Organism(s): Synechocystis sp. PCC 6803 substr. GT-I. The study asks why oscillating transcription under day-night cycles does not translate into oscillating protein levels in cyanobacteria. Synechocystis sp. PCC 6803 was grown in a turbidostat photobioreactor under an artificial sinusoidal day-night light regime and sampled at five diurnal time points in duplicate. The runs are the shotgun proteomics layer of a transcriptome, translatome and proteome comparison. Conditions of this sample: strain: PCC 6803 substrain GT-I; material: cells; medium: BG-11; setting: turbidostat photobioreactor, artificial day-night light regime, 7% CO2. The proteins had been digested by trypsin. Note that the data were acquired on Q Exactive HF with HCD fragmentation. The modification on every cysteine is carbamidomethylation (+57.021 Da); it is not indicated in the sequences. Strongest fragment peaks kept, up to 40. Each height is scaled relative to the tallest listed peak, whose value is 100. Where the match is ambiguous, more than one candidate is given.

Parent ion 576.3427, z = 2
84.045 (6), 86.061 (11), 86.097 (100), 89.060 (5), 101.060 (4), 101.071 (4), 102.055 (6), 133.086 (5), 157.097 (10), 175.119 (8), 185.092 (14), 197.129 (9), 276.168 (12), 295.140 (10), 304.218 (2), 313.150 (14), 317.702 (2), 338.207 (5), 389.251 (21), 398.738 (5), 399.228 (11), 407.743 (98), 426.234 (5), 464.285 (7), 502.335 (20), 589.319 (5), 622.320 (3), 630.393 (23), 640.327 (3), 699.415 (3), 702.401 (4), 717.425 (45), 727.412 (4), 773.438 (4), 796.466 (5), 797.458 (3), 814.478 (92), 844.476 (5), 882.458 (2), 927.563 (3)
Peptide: (pyro)-QILPSQILTR
Est. probability: 99%
Calculated monoisotopic mass: 1150.6710 Da; Bond coverage: 8 of 9; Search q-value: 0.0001; Protein: Dihydroxy-acid dehydratase (ilvD, P74689); Protein positions: 246-255; Taxon: Synechocystis sp.; Measured neutral mass: 1150.671 Da; Order taken from the database: Q1-I2
Interpreted peaks: 84.045 -> a1, 86.097 -> imm. L/I, 101.071 -> imm. Q, 157.097 -> internal PS-28, 175.119 -> y1, 185.092 -> internal PS, 197.129 -> a2, 276.168 -> y2, 295.140 -> internal PSQ-18, 313.150 -> internal PSQ, 338.207 -> b3, 389.251 -> y3, 398.738 -> y7-18^2, 399.228 -> y7-17^2, 407.743 -> y7^2, 426.234 -> internal LPSQ, 464.285 -> y8^2, 502.335 -> y4, 630.393 -> y5, 699.415 -> y6-18, 717.425 -> y6, 796.466 -> y7-18, 797.458 -> y7-17, 814.478 -> y7, 927.563 -> y8
Probable second peptide in the scan: IPSTPGSLEAALEALEK, 3+, precursor 575.98. Ions: 589.319 -> y5, 640.327 -> b7, 702.401 -> y6, 773.438 -> y7, 844.476 -> y8, 882.458 -> b9